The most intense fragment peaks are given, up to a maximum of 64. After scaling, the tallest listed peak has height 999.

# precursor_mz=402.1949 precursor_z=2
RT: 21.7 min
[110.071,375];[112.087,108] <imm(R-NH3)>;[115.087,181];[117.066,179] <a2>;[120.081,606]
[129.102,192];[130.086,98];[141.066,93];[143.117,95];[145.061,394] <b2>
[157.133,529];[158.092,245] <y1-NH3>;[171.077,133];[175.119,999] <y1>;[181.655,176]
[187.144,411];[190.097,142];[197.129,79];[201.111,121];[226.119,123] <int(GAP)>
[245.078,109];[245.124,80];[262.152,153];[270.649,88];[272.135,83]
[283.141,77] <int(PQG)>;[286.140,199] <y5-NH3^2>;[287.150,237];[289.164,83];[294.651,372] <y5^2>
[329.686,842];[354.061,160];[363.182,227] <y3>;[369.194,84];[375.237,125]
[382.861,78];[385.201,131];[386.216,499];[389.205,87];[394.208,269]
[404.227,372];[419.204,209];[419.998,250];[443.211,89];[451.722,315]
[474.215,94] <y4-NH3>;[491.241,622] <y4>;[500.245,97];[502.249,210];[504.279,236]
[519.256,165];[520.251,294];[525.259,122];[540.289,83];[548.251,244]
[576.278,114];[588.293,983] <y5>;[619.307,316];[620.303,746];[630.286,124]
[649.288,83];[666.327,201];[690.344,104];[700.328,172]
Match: SGAPQGMR (prob. 99%)
Chemical formula: C31H54N12O11S | Theoretical neutral mass: 802.3756 Da | Precursor error: -0.4 ppm | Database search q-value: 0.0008 | Precursor neutral mass: 802.375 Da

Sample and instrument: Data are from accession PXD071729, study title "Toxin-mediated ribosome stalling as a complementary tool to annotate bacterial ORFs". Species of origin: Mycobacterium tuberculosis H37Rv. The enzyme used for digestion was trypsin. The mass spectrometer used for acquisition was Orbitrap Eclipse.